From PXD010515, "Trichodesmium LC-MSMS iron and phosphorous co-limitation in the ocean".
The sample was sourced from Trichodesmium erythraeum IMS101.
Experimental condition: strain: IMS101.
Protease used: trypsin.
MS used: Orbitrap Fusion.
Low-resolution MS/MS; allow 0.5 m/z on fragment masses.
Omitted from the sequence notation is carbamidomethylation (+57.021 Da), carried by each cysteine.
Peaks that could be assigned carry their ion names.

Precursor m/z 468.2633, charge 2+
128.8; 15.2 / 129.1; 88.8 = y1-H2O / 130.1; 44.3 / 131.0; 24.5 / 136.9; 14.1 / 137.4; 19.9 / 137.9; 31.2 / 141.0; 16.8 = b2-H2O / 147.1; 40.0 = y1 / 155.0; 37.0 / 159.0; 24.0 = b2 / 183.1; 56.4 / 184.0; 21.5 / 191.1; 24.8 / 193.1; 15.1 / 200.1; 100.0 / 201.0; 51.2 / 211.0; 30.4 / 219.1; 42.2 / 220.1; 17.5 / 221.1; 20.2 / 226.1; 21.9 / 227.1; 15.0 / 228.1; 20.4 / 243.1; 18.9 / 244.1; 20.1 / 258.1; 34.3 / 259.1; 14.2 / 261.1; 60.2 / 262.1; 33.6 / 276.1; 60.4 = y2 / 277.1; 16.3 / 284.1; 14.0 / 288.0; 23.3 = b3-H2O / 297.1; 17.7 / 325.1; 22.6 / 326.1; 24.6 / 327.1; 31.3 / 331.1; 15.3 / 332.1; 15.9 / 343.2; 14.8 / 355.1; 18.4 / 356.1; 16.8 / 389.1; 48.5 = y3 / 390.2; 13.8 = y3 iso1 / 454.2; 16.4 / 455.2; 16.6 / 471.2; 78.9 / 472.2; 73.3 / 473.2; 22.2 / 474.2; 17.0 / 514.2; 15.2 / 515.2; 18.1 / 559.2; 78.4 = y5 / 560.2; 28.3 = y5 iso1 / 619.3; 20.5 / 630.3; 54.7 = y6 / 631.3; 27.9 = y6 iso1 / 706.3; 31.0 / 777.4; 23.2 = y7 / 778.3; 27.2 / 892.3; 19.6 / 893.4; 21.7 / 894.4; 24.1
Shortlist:
* GTFAGLIEK	99%
Chemical formula: C43H70N10O13
Calculated mass: 934.5124 Da
Intensity explained: 27%
Cleavages seen: 6 of 8
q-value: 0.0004
Protein match: Glycogen debranching enzyme GlgX (Tery_1895, Q114C4)
Protein positions: 180-188
Neutral mass: 934.512 Da
Order not shown by the fragments: G1-T2, G5-L6